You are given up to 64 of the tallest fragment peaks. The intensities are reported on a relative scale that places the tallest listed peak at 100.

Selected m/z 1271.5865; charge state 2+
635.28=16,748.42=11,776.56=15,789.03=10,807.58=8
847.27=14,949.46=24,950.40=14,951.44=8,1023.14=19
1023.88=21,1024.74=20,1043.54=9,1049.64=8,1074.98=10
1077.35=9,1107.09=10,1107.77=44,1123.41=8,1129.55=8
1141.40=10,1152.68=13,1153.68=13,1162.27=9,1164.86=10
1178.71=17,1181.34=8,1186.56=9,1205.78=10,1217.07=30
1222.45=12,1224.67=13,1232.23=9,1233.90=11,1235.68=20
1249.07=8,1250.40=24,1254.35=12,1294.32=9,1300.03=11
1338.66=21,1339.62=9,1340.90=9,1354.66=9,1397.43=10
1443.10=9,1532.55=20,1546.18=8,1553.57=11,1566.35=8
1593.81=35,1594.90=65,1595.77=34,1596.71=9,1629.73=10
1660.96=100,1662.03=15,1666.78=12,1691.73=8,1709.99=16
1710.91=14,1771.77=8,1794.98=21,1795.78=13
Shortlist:
- FGAWDEQDPSAGEGFTVIFNQAR [very likely, 90%]
Chemical formula: C114H160N30O37
Calculated mass: 2541.1561 Da
Explained intensity: 27%
Observed mass: 2541.158 Da
Order not fixed by the main ion series: F1-D8, P9-A11, G12-E13, G14-F15, F19-R23
Identified fragments: 1594.90 b15, 1593.81 y15, 1595.77 b15 isotope, 949.46 b8, 1338.66 y12, 635.28 y5, 950.40 b8 isotope, 847.27 y7, 1152.68 y10, 748.42 y6, 1186.56 b11-H2O, 1339.62 y12 isotope, 1691.73 y16-NH3

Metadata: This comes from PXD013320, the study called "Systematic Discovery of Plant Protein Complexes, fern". Species: Ceratopteris richardii. Sample conditions: run type: fraction series; material: frond extract; extract: native extract, size exclusion chromatography. The peptides result from digestion with trypsin. MS used: Orbitrap Fusion. Expect fragment mass errors of up to 0.5 m/z.